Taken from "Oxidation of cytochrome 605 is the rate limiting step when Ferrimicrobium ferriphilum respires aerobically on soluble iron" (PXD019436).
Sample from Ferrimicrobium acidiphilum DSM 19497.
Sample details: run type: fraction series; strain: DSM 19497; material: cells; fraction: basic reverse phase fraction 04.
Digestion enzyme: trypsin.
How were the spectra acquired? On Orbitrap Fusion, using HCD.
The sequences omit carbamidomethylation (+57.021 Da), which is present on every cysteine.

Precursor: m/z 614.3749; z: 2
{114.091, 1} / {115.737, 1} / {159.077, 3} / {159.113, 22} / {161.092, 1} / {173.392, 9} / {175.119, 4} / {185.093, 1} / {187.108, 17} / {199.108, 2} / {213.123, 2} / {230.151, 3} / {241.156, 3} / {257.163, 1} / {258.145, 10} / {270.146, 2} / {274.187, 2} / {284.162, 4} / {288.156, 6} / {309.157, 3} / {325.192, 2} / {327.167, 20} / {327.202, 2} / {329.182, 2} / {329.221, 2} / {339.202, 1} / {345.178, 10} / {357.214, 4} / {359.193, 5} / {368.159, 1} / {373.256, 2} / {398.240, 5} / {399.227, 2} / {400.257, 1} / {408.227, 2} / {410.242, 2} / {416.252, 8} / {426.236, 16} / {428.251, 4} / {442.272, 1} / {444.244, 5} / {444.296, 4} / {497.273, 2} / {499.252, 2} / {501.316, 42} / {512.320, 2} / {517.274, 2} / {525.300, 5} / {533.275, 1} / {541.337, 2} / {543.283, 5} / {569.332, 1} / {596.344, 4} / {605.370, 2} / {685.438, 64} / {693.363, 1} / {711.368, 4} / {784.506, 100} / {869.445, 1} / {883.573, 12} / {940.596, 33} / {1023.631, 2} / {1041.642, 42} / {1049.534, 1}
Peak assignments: y1 175.119 | y2 274.187 | y3 373.256 | y4 444.296 | y5 501.316 | y7 685.438 | y8 784.506 | y9 883.573 | y10 940.596 | y11 1041.642 | b2 187.108 | b3 288.156 | b4 345.178 | b5 444.244 | y2-NH3 257.163 | y11-H2O 1023.631 | y11-H2O++ 512.320 | b3-H2O 270.146 | b4-H2O 327.167 | b5-H2O 426.236 | b6-H2O 525.300 | b7-H2O 596.344 | a2 159.113 | a5 416.252 | precursor-H2O++ 605.370 | int TG 159.077 | int VTG 258.145 | int GVVA 327.202 | int VTGV 357.214
Possible identities:
#1 SVTGVVALGAVVR, probability 0.99
Modified residues: none
Monoisotopic mass: 1226.7347 Da
Error: +0.5 ppm
Explained intensity: 85%
Bond coverage: 10 of 12
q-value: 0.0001
Protein: 6,7-dimethyl-8-ribityllumazine synthase (ribH, A0A0D8FVQ7)
Protein's organism: Ferrimicrobium acidiphilum